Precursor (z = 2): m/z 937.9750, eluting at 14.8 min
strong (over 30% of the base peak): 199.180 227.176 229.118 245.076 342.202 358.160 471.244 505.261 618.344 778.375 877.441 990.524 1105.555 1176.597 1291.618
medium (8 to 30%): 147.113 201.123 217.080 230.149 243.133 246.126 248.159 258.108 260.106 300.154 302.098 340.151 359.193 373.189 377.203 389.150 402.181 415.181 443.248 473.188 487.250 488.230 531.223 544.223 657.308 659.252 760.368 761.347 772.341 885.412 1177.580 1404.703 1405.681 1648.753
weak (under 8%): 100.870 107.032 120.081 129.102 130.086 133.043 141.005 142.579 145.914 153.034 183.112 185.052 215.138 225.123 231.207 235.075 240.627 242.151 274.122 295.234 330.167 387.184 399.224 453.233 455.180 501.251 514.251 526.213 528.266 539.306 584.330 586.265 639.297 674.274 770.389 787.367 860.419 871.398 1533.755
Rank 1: ILDELDADIVC[Carbamidomethyl]LQETK 0.99
PTMs: carbamidomethylation on C11
Matched intensity: 86%
Bonds covered: 14 of 15
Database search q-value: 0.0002
Neutral mass: 1873.935 Da
Fragment assignments:
147.113 y1
248.159 y2
377.203 y3
505.261 y4
618.344 y5
778.375 y6
877.441 y7
990.524 y8
1105.555 y9
1176.597 y10
1291.618 y11
1404.703 y12
1533.755 y13
1648.753 y14
227.176 b2
342.202 b3
471.244 b4
584.330 b5
770.389 b7
885.412 b8
129.102 y1-H2O
130.086 y1-NH3
230.149 y2-H2O
359.193 y3-H2O
487.250 y4-H2O
488.230 y4-NH3
760.368 y6-H2O
761.347 y6-NH3
860.419 y7-NH3
453.233 b4-H2O
199.180 a2
443.248 a4
201.123 LD-CO internal
215.138 EL-CO internal
217.080 DE-CO internal
225.123 EL-H2O internal
229.118 LD internal
242.151 LQ internal
243.133 EL internal
245.076 DE internal
246.126 C[Carbamidomethyl]L-CO internal
258.108 QE internal
260.106 VC[Carbamidomethyl] internal
274.122 C[Carbamidomethyl]L internal
300.154 LDA internal
302.098 DAD internal
340.151 LDE-H2O internal
358.160 LDE internal
373.189 IVC[Carbamidomethyl] internal
399.224 ADIV internal
402.181 C[Carbamidomethyl]LQ internal
415.181 LDAD internal
473.188 DELD internal
501.251 VC[Carbamidomethyl]LQ internal
531.223 C[Carbamidomethyl]LQE internal
133.043 C(cam) immonium

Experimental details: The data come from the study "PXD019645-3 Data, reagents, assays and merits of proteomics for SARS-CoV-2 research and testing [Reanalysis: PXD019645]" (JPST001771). Conditions of this sample: material: cells. Digested with trypsin. The instrument used was Orbitrap Fusion Lumos.